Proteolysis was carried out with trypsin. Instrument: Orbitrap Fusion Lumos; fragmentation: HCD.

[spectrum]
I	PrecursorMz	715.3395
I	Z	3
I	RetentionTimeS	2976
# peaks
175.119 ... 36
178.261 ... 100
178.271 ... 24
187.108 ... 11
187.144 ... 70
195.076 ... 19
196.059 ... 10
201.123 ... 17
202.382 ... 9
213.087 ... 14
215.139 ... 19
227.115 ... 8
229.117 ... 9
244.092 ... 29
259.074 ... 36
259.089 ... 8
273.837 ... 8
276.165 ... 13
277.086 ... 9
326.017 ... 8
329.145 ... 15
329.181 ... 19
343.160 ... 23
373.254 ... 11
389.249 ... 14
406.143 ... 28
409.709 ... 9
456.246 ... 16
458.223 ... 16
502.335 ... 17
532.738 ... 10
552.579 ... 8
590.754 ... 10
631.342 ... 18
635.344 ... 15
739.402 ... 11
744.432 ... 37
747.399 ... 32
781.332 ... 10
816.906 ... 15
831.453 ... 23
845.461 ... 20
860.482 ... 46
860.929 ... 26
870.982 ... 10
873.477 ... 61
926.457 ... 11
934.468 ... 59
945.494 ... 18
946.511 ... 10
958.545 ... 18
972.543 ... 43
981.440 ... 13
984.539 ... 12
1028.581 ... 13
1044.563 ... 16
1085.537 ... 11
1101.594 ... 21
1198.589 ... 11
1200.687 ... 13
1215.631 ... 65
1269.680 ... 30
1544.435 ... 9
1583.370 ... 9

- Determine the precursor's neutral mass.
  2142.997 Da, obtained as 3 × (m/z − 1.00728).

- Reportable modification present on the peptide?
  Yes, the peptide bears oxidation on M2.

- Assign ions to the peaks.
  175.12 → y1
373.25 → y3
631.34 → y5
744.43 → y6
831.45 → y7
945.49 → y8
1044.56 → y9
1269.68 → y11
635.34 → y11 2+
860.93 → y15 2+
934.47 → y16 2+
277.09 → b2
816.91 → y14-NH3 2+
213.09 → b2-CH4SO
259.07 → b2-H2O
406.14 → b3-H2O

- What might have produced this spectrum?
    EM(+15.99)FAQDHPQVNSLEEVVR (confidence 0.99)

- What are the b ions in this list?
  b2.

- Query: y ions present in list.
  y1, y3, y5, y6, y7, y8, y9, y11, y15 and y16.

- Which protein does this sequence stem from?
  Malic enzyme (ME3, A0A096MYA2, Papio anubis), residues 424 to 441.